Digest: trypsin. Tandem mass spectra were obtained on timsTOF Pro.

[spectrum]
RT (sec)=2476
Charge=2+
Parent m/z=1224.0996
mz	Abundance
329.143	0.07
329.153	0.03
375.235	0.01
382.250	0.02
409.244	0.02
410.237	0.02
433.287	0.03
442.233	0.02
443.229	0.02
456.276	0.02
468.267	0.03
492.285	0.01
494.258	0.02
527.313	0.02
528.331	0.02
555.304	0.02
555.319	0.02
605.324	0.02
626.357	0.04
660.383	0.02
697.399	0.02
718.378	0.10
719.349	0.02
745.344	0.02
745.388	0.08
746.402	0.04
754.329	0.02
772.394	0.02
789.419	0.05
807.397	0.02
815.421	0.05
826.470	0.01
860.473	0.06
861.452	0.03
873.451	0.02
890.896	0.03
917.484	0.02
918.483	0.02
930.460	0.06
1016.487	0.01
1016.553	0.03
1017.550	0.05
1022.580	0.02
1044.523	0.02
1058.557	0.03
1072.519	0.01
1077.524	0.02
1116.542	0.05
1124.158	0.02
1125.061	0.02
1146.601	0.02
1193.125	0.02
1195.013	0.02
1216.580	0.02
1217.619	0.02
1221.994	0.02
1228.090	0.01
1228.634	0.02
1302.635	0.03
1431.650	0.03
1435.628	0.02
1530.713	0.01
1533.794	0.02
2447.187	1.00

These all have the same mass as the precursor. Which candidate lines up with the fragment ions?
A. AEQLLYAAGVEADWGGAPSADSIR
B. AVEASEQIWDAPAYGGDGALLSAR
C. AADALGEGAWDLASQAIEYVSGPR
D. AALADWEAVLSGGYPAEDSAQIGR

AEQLLYAAGVEADWGGAPSADSIR, option A.

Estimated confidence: firm
What each peak is: y3+ 375.235; y7+ 745.388; y9+ 873.451; y10+ 930.460; y11+ 1116.542; y14+ 1431.650; y15+ 1530.713; b3+ 329.143; b4+ 442.233; b5+ 555.319; b6+ 718.378; b7+ 789.419; b9+ 917.484; b10+ 1016.553; b7-NH3+ 772.394; p+ 2447.187; b9+ M+1 918.483